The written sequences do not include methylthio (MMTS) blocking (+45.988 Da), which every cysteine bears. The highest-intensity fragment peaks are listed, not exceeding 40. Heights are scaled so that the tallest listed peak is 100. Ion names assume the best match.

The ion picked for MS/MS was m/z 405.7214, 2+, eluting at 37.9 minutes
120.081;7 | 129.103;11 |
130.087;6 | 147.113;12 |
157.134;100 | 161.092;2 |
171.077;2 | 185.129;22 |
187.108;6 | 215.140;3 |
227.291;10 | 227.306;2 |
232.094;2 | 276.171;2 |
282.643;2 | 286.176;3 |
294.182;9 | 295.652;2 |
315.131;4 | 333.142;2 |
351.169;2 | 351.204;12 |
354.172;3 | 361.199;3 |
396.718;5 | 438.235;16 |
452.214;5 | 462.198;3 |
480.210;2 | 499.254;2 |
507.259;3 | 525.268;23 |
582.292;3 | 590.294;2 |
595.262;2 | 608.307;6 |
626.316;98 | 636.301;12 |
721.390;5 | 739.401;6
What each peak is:
157.134 → a2
626.316 → y6
525.268 → y5
185.129 → b2
438.235 → y4
351.204 → y3
147.113 → y1
129.103 → y1-H2O
294.182 → y2
120.081 → Imm-F
608.307 → y6-H2O
739.401 → y7
130.087 → y1-NH3
396.718 → parent-H2O++
721.390 → y7-H2O
361.199 → y7-H2O++
286.176 → b3
507.259 → y5-H2O
215.140 → int(LT)
276.171 → y2-H2O
499.254 → b6-H2O
333.142 → int(TSSG)
232.094 → int(SSG)
Proposed peptide: ALTSSGFK 99%
Mods: none; Formula: C36H59N9O12; Theoretical neutral mass: 809.4283 Da; Precursor mass error: -0.1 ppm; Precursor neutral mass: 809.428 Da; Residues the ladder does not order: none

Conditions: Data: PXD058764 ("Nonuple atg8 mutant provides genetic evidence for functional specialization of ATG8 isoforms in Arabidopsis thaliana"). Sample from Arabidopsis thaliana. The sample: strain: Col-0; material: seedlings, 7-day-old; extract: streptavidin pull-down of biotinylated proteins, on-bead trypsin digest. The protease used was trypsin. Recorded with HCD fragmentation (instrument: Orbitrap Exploris 480).